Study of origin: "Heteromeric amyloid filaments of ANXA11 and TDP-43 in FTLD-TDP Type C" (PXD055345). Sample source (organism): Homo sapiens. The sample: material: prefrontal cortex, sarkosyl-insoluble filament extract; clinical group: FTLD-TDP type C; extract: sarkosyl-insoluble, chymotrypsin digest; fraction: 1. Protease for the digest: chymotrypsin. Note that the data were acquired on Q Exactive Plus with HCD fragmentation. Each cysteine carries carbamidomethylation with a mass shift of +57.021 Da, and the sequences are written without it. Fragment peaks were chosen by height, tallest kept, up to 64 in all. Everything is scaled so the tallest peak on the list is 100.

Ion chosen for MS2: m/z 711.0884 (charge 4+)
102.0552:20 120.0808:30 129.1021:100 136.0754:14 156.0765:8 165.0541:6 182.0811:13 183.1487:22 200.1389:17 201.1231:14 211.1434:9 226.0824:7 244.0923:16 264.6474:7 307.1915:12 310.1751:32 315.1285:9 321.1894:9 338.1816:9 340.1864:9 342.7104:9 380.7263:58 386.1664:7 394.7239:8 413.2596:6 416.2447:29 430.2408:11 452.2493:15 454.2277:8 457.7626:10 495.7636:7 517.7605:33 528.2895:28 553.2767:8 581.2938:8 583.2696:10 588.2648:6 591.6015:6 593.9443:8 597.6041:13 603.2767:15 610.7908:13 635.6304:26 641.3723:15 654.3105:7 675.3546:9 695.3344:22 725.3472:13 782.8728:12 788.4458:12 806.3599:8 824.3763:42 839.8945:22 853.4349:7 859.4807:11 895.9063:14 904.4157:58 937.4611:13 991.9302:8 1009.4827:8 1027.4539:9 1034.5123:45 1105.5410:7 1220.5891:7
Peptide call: RQKDIFAMDDKSENEPIENEAAKY (firm, 99%)
Molecular formula: C121H189N33O44S; Explained intensity: 69%; Source protein: Succinate--CoA ligase [GDP-forming] subunit beta, mitochondrial (SUCLG2, Q96I99); Protein positions: 269-292; Observed mass: 2840.324 Da; Residues whose order the peaks leave open: R1-K3, K11-E13
Ions assigned:
102.0552 20 imm(E)
120.0808 30 imm(F)
129.1021 100 unknown
136.0754 14 imm(Y)
156.0765 8 unknown
165.0541 6 unknown
182.0811 13 y1
183.1487 22 int. PI-CO
200.1389 17 int. AK
201.1231 14 unknown
211.1434 9 int. PI
226.0824 7 int. EN-H2O
244.0923 16 int. EN
264.6474 7 b4^2
307.1915 12 unknown
310.1751 32 y2
315.1285 9 int. NEA
321.1894 9 b5^2
338.1816 9 unknown
340.1864 9 int. EPI
342.7104 9 unknown
380.7263 58 unknown
386.1664 7 int. NEAA
394.7239 8 b6^2
413.2596 6 b3
416.2447 29 unknown
430.2408 11 b7^2
452.2493 15 y4
454.2277 8 int. NEPI
457.7626 10 unknown
495.7636 7 b8^2
517.7605 33 y9^2
528.2895 28 b4
553.2767 8 b9^2
581.2938 8 y5
583.2696 10 int. PIENE
588.2648 6 unknown
591.6015 6 unknown
593.9443 8 unknown
597.6041 13 unknown
603.2767 15 b15^3
610.7908 13 b10^2
635.6304 26 b16^3
641.3723 15 b5
654.3105 7 int. PIENEA
675.3546 9 unknown
695.3344 22 y6
725.3472 13 unknown
782.8728 12 b13^2
788.4458 12 b6
806.3599 8 y7-H2O
824.3763 42 y7
839.8945 22 b14^2
853.4349 7 unknown
859.4807 11 b7
895.9063 14 b15-NH3^2
904.4157 58 b15^2
937.4611 13 y8
991.9302 8 y17^2
1009.4827 8 b17^2
1027.4539 9 y18^2
1034.5123 45 y9
1105.5410 7 b9
1220.5891 7 unknown